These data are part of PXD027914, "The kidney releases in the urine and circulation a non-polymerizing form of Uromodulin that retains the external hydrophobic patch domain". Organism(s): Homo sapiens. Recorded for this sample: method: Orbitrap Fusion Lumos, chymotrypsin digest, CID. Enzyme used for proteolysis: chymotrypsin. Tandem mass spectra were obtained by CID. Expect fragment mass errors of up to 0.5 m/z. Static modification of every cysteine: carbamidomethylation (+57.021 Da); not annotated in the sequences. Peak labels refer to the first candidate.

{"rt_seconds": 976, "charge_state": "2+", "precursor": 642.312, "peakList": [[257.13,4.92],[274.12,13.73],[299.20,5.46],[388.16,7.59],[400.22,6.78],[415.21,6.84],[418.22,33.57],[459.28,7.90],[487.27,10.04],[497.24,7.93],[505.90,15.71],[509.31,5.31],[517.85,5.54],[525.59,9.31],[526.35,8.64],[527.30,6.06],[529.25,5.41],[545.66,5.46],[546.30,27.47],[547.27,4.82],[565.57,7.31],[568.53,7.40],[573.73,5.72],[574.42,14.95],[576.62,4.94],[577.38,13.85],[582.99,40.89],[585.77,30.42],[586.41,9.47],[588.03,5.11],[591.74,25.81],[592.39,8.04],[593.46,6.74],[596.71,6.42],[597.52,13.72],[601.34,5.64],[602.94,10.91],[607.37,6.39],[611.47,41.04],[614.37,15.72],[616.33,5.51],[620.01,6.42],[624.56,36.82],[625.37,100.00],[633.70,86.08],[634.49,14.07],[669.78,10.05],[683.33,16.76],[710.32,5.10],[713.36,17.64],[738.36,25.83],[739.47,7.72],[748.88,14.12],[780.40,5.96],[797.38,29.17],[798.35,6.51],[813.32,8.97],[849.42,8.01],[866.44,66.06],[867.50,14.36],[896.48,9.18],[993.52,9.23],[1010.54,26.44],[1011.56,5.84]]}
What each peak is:
m/z 257.13: b2-NH3
m/z 274.12: b2
m/z 388.16: b3
m/z 400.22: y4-H2O
m/z 418.22: y4
m/z 459.28: a4
m/z 487.27: b4
m/z 505.90: y9++
m/z 529.25: y5-NH3
m/z 546.30: y5
m/z 547.27: y5 iso1
m/z 582.99: b10++
m/z 585.77: y10++
m/z 601.34: b5
m/z 633.70: parent-H2O++
m/z 683.33: y6
m/z 710.32: a6
m/z 738.36: b6
m/z 739.47: b6 iso1
m/z 780.40: y7-NH3
m/z 797.38: y7
m/z 798.35: y7 iso1
m/z 849.42: b7-NH3
m/z 866.44: b7
m/z 867.50: b7 iso1
m/z 896.48: y8
m/z 993.52: y9-NH3
m/z 1010.54: y9
m/z 1011.56: y9 iso1
Candidates, best first: {"ICNVNHKPSNT": "firm, 99%"}
Modifications: only the fixed ones
Molecular formula: C52H86N18O18S
Calculated mass: 1282.6088 Da
Cleavages seen: 8 of 10
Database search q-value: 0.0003
Precursor neutral mass: 1282.609 Da
Peptide ends: one end was not made by the enzyme
Order not shown by the fragments: P8-N10